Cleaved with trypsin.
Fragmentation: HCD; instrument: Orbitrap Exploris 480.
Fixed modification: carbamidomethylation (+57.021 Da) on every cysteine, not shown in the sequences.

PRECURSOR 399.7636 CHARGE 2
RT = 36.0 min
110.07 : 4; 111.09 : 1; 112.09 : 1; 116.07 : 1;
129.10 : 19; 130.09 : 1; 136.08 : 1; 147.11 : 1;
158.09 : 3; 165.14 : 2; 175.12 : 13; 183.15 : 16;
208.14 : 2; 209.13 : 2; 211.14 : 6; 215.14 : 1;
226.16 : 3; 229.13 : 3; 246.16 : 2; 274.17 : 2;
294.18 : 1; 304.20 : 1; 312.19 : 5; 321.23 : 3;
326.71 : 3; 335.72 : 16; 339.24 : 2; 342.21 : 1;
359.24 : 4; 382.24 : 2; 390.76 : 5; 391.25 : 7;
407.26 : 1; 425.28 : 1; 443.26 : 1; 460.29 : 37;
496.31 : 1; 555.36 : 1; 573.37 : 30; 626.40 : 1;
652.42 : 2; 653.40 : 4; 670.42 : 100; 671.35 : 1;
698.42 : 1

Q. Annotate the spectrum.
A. 112.09 = imm. R-NH3 | 158.09 = y1-NH3 | 175.12 = y1 | 183.15 = int(PI-CO) | 208.14 = b2-H2O | 209.13 = b2-NH3 | 211.14 = int(PI) | 215.14 = int(IT) | 226.16 = b2 | 229.13 = y2-NH3 | 246.16 = y2 | 294.18 = int(PIT-H2O) | 312.19 = int(PIT) | 321.23 = b3-H2O | 326.71 = y6-H2O 2+ | 335.72 = y6 2+ | 339.24 = b3 | 342.21 = y3-NH3 | 359.24 = y3 | 390.76 = p-H2O 2+ | 391.25 = p-NH3 2+ | 425.28 = int(PITI) | 443.26 = y4-NH3 | 460.29 = y4 | 496.31 = int(PITIA) | 555.36 = y5-H2O | 573.37 = y5 | 652.42 = y6-H2O | 653.40 = y6-NH3 | 670.42 = y6

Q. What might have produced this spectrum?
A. KPITIAR
Certainty: very high, 99%

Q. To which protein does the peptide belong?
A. Isocitrate dehydrogenase [NADP] (GQ588_09790, A0A857DJC6), residues 126 to 132.

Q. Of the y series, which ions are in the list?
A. y1, y2, y3, y4, y5 and y6.

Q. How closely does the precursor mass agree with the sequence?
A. By calculation the m/z is 399.7634, which means an error of +0.4 ppm.